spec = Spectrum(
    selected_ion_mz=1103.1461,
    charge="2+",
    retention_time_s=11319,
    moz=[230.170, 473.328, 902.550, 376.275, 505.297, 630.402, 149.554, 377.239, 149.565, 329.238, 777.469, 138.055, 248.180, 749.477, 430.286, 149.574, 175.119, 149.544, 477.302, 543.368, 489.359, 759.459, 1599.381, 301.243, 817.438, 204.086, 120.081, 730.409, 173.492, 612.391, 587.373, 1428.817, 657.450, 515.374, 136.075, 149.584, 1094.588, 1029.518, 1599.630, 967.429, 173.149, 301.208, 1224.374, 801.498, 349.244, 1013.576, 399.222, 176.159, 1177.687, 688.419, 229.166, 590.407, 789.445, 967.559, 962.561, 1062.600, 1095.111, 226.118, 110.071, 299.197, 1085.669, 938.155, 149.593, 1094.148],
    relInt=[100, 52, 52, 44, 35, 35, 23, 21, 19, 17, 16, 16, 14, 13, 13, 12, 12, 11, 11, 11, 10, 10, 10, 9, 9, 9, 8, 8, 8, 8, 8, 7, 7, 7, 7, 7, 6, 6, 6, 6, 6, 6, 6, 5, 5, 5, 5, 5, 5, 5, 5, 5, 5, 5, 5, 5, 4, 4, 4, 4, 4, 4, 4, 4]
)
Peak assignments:
376.275,y1 +K(tmt)
489.359,y2 +L
590.407,y3 +T
902.550,y7
1428.817,y12
329.238,b1 +(tmt)-V
430.286,b2 +T
543.368,b3 +L
630.402,b4 +S
777.469,b5 +F
1062.600,b8 +PST
1013.576,y8-NH3
612.391,b4-H2O
759.459,b5-H2O
301.243,a1
515.374,a3
749.477,a5
1094.148,precursor-H2O^2
399.222,PSTL internal
120.081,imm(F)
230.170,cleaved tag
Peptide candidates: {"(tmt)-VTLSFPSTLQPGTGTLK(tmt)": "near certain, 99%"}
Modifications: a TMT 6/10/11-plex tag on the N-terminus and a TMT 6/10/11-plex tag on K17
Molecular formula: C95[13C]8H171N21[15N]2O29
Calculated monoisotopic mass: 2204.2822 Da
Neutral mass: 2204.278 Da
Residues whose order the peaks leave open: P6-T8, L9-Q10, P11-G14

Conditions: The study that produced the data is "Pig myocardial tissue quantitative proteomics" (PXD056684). The sample was prepared from Sus scrofa domesticus. Sample conditions: strain: Large White; material: myocardial tissue. Cleaved with trypsin. Instrument: Orbitrap Fusion (fragmentation by HCD).